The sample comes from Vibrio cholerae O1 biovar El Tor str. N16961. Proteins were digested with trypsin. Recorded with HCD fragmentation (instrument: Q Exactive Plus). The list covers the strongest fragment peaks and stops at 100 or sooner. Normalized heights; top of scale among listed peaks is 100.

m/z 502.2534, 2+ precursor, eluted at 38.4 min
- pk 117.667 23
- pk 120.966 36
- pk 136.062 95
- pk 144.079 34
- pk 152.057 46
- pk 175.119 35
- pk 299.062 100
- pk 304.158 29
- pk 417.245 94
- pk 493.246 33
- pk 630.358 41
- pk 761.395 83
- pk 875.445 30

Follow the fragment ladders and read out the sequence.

Given a precursor m/z of 502.2534 and a charge of 2+, the neutral mass equals 1002.492 Da.

Here is the y series, read from the C-terminus and starting from water plus a proton (19.018):
y1 175.119: +156.101 = R
y2 304.158: +129.039 = E
y3 417.245: +113.087 = L/I
y5 630.358: +213.113 = tentatively G + R, or N + V, order unknown
y6 761.395: +131.037 = M
y7 875.445: +114.050 = N
Last y ion to MH+: 128.05 = Q

Result: QNM{213.113}LER, incomplete where a mass is shown. Leu and Ile weigh the same, so both are written L.

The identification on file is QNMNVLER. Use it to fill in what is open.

NV weighs 213.111, for the gap of 213.113.
The whole peptide comes to 1002.492 Da, against 1002.492 measured.

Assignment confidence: 0.99
Peak labels: 417.25 -> y3 | 761.40 -> y6 | 630.36 -> y5 | 175.12 -> y1 | 493.25 -> p-18^2 | 875.45 -> y7 | 304.16 -> y2